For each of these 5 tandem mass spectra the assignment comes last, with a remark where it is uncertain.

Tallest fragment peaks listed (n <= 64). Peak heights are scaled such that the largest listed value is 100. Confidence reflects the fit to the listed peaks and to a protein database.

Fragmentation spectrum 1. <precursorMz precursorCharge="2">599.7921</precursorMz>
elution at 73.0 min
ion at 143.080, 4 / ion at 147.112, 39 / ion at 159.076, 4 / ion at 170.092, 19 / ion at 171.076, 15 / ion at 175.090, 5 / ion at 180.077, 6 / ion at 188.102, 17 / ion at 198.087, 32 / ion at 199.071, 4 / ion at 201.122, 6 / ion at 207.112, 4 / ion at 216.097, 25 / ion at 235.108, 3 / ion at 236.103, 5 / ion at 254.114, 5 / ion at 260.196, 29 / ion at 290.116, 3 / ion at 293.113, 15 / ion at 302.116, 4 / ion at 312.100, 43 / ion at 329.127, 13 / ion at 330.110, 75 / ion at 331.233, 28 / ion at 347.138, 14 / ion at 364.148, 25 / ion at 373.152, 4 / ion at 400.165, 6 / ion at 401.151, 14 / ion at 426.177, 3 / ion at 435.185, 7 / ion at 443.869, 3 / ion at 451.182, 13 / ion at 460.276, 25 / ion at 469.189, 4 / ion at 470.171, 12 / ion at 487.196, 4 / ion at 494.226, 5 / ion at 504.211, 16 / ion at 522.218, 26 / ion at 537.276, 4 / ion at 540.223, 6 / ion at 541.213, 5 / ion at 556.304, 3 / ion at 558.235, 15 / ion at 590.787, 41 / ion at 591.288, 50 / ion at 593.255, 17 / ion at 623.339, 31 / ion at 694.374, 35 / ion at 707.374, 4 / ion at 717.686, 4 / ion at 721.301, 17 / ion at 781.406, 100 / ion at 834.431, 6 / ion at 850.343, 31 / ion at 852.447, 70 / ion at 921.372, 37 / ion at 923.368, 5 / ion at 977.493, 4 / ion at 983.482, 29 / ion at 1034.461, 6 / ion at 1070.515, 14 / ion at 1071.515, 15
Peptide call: QSMASAYEAIK
Match confidence: 99%
Annotated peaks: y1+ (147.112); internal AS (159.076); a2+ (188.102); b2-H2O+ (198.087); b2-NH3+ (199.071); internal AY-CO (207.112); b2+ (216.097); internal AY (235.108); y2+ (260.196); internal SMA (290.116); internal YE (293.113); b3-H2O+ (329.127); b3-NH3+ (330.110); y3+ (331.233); b3+ (347.138); internal AYE (364.148); b4-H2O+ (400.165); b4-NH3+ (401.151); internal AYEA (435.185); internal SAYE (451.182); y4+ (460.276); b5-H2O+ (487.196); b6-H2O+ (558.235); precursor-H2O++ (590.787); precursor-H2O++ 13C (591.288); y5+ (623.339); y6+ (694.374); b7-H2O+ (721.301); y7+ (781.406); y8-H2O+ (834.431); b8-H2O+ (850.343); y8+ (852.447); b9-H2O+ (921.372); y9+ (983.482); b10-H2O+ (1034.461); y10+ (1070.515); y10+ 13C (1071.515)

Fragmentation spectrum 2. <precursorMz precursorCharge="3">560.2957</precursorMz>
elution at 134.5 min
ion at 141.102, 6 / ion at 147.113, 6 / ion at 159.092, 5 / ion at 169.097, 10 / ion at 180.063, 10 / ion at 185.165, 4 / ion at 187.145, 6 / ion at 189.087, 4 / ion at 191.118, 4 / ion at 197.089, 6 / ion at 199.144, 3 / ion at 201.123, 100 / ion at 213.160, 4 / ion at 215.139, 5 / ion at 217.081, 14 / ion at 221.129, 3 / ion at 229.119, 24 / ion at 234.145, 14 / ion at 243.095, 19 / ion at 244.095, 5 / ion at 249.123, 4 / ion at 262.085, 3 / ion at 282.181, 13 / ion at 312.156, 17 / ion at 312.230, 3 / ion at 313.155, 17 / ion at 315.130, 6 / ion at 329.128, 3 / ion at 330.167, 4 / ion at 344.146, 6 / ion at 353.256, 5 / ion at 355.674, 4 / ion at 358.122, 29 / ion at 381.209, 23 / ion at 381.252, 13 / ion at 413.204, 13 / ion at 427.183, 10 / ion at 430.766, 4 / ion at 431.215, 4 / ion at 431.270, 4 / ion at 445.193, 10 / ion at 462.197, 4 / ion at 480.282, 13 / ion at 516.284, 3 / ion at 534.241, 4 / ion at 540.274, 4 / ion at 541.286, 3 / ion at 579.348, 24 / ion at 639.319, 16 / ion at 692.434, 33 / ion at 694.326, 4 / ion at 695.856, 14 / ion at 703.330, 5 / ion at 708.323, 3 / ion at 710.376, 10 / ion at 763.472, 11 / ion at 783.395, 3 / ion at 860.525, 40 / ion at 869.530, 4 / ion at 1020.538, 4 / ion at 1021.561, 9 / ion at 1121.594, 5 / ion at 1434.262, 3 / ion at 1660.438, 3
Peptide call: DIDTLTC[Carbamidomethyl]PALVVFSK
Match confidence: 99%
Annotated peaks: internal PA-CO (141.102); y1+ (147.113); internal PA (169.097); internal LV-CO (185.165); internal TL-CO (187.145); internal DT-CO (189.087); internal VV (199.144); a2+ (201.123); internal LV (213.160); internal TL (215.139); internal DT (217.081); b2+ (229.119); y2+ (234.145); internal TC[Carbamidomethyl] (262.085); internal PAL (282.181); internal IDT-H2O (312.156); internal LVV (312.230); internal C[Carbamidomethyl]PA (329.128); internal IDT (330.167); b3+ (344.146); y3+ (381.209); internal PALV (381.252); b4-H2O+ (427.183); y8++ (430.766); internal DTLT (431.215); b4+ (445.193); y4+ (480.282); y5+ (579.348); y6+ (692.434); y7+ (763.472); y8+ (860.525); y10+ (1121.594)

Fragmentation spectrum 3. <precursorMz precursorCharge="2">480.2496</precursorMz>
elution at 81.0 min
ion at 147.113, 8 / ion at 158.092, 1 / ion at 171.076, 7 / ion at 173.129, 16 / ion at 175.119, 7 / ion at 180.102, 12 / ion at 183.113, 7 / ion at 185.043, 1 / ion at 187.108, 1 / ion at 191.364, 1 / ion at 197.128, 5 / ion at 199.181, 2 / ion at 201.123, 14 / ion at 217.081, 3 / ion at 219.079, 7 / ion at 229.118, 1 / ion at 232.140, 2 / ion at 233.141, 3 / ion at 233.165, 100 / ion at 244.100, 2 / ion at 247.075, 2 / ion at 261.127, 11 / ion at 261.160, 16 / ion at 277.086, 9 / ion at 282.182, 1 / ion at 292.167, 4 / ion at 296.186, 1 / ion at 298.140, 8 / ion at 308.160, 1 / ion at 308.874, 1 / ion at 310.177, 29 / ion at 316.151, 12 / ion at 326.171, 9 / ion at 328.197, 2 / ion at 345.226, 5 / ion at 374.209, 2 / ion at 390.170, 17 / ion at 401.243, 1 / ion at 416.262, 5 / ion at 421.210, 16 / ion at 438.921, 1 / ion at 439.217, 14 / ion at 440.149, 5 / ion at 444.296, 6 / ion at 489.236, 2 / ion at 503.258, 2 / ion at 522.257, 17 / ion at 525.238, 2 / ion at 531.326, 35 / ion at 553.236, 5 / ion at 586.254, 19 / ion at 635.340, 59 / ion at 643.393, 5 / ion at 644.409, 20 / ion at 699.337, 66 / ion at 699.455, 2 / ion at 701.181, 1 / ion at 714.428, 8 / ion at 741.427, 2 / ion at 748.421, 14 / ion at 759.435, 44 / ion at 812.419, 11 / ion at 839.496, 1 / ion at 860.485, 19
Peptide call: FIIM[Oxidation]EYK
Match confidence: 99%
Annotated peaks: y1+ (147.113); a2+ (233.165); b2+ (261.160); y2-H2O+ (292.167); y2+ (310.177); internal IIM[Oxidation] (374.209); internal IM[Oxidation]E (390.170); y3-H2O+ (421.210); y3+ (439.217); internal M[Oxidation]EY (440.149); y4-CH4SO+ (522.257); internal IM[Oxidation]EY (553.236); y4+ (586.254); y5-CH4SO+ (635.340); y5+ (699.337); y6-CH4SO+ (748.421); y6+ (812.419)
Likely interfering peptide: VTDISVLGR (2+), giving y1+ (175.119); b2+ (201.123); y2+ (232.140); b3+ (316.151); y3+ (345.226); y4+ (444.296); y5+ (531.326); y6+ (644.409); y7+ (759.435); y8+ (860.485)

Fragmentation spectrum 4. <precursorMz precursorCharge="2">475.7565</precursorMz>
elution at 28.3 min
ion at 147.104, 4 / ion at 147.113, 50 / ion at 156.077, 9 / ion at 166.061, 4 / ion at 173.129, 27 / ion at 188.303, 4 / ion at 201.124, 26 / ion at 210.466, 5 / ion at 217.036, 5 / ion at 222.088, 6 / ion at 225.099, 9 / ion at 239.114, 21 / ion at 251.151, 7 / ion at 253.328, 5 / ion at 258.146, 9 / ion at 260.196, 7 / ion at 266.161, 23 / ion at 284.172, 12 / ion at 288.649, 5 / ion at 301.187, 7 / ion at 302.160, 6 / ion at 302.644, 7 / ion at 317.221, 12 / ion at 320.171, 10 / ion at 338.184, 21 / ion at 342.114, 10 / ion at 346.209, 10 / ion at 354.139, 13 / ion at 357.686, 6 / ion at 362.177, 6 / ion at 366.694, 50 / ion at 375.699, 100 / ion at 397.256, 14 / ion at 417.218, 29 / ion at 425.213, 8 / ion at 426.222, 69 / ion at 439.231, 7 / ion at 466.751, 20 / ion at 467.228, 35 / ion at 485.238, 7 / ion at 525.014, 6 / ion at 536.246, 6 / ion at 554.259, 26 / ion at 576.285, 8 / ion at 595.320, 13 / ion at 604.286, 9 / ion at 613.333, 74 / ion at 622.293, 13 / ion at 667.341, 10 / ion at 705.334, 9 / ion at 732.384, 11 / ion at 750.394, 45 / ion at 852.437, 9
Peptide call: VTHSEIHK
Match confidence: 50%
Alternatives: VTHSELHK 50%
Annotated peaks (first sequence): y1+ (147.113); a2+ (173.129); b2+ (201.124); internal HS (225.099); internal TH (239.114); internal IH (251.151); y2-H2O+ (266.161); y2+ (284.172); b3-H2O+ (320.171); b3+ (338.184); internal HSE (354.139); y6-H2O++ (366.694); y6++ (375.699); y3+ (397.256); y7-H2O++ (417.218); b4+ (425.213); y7++ (426.222); precursor-H2O++ (466.751); internal HSEI (467.228); b5-H2O+ (536.246); b5+ (554.259); y5-H2O+ (595.320); y5+ (613.333); b6+ (667.341); y6-H2O+ (732.384); y6+ (750.394)

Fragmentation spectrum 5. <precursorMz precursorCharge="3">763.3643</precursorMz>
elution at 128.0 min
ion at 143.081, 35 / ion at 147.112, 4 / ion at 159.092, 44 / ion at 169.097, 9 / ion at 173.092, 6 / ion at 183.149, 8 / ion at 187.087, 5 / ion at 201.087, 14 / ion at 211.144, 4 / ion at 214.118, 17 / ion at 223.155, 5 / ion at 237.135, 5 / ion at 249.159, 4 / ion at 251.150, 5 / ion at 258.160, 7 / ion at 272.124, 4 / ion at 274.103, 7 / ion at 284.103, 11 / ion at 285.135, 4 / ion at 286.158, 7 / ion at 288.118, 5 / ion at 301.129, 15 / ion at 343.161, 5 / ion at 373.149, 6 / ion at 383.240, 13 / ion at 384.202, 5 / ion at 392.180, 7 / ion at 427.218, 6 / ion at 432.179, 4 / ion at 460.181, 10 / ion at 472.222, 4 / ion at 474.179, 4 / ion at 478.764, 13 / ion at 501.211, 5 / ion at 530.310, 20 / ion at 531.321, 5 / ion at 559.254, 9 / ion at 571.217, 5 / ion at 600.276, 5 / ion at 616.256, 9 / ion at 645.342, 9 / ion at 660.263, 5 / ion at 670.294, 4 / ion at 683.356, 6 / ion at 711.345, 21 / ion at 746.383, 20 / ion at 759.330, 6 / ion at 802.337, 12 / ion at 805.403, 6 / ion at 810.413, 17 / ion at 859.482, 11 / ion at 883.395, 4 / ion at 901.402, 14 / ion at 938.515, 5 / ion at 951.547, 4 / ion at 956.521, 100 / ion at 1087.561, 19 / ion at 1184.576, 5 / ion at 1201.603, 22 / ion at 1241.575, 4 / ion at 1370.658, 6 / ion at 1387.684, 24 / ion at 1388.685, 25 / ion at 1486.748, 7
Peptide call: AAAESGEWVWNMPLTDFHVK
Match confidence: 99%
Annotated peaks: b2+ (143.081); y1+ (147.112); imm. W (159.092); internal AE-CO (173.092); internal PL-CO (183.149); internal AE (201.087); internal PL (211.144); b3+ (214.118); internal HV (237.135); internal WV-CO (258.160); internal AAE (272.124); internal ESG (274.103); internal FH (285.135); internal WV (286.158); internal AES (288.118); internal WN (301.129); b4+ (343.161); internal GEW (373.149); y3+ (383.240); internal FHV (384.202); internal PLTD (427.218); internal SGEW (460.181); internal GEWV (472.222); y8++ (478.764); internal TDFH (501.211); y4+ (530.310); b7+ (616.256); y5+ (645.342); internal PLTDFH (711.345); y6+ (746.383); b8+ (802.337); b9-H2O+ (883.395); b9+ (901.402); y8-H2O+ (938.515); y8+ (956.521); y9+ (1087.561); y10-NH3+ (1184.576); y10+ (1201.603); y11-NH3+ (1370.658); y11+ (1387.684); y11+ 13C (1388.685); y12+ (1486.748)

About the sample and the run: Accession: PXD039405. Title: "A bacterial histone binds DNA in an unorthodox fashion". Proteolytic enzyme: trypsin. Which fragmentation method? HCD.